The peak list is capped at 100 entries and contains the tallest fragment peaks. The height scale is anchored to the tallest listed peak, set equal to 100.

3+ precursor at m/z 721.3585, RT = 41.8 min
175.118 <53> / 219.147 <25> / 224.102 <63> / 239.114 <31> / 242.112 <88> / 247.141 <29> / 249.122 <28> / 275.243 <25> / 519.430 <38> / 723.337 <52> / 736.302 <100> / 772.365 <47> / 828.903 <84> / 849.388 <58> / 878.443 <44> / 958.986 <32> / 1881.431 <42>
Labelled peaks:
175.118	y1
736.302	y6
849.388	y7
772.365	y13^2
828.903	y14^2
878.443	y15^2
242.112	b3-H2O
219.147	int FV-CO
239.114	int TH
247.141	int FV
249.122	int TF
Rank 1: GTTFVIVTHNDKLSAQC[Carbamidomethyl]DR - very likely
Modifications: carbamidomethylation on C17; Calculated mass: 2161.0586 Da; Error: -2.3 ppm; Intensity explained: 70%; Cleavages seen: 6 of 18; Species: Nitrospira moscoviensis; Neutral mass: 2161.054 Da

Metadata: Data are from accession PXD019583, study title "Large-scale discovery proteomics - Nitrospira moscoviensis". The sample material stems from Nitrospira moscoviensis. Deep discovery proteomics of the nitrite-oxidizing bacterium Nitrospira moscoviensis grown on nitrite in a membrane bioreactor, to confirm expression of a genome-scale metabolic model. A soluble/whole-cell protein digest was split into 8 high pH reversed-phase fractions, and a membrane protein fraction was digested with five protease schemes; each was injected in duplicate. The sample: run type: fraction series; strain: M-1; genome: NZ_CP011801.1; material: cells; medium: NOB mineral salts medium with nitrite; setting: membrane bioreactor, steady state; extract: soluble protein fraction, high pH reversed-phase fractionated; fraction: high pH fraction 5. The digest was prepared with trypsin. These spectra were measured on Q Exactive.